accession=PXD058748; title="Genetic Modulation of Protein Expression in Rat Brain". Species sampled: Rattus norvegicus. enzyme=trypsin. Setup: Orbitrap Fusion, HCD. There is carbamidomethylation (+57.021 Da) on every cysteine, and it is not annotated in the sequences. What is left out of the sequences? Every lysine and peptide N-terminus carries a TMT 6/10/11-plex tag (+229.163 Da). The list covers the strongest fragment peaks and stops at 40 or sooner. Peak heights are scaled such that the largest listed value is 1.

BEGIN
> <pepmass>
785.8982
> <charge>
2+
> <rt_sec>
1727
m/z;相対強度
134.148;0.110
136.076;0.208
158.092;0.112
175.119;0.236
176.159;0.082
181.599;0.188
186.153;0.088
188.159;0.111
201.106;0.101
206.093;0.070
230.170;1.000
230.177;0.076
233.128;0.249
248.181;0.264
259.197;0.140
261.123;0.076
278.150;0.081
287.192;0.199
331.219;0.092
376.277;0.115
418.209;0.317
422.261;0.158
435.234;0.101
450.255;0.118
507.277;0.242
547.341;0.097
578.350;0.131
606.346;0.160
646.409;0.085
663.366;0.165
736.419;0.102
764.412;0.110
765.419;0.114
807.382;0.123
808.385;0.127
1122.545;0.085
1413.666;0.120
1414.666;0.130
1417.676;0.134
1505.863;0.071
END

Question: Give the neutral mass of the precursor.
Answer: 1569.782 Da, i.e. (m/z − 1.00728) × 2.

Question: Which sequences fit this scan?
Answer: GYGVGTPMGSPYR
ID confidence: very strong, 99%
Not ruled out: none close

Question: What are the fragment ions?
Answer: {"136.076": "Imm-Y", "158.092": "y1-17", "175.119": "y1", "230.170": "whole tag", "259.197": "a1", "287.192": "b1", "418.209": "y3-17", "422.261": "a2", "435.234": "y3", "450.255": "b2", "507.277": "b3", "578.350": "a4", "606.346": "b4", "663.366": "b5", "736.419": "a6", "764.412": "b6", "807.382": "y7", "808.385": "y7 isotope"}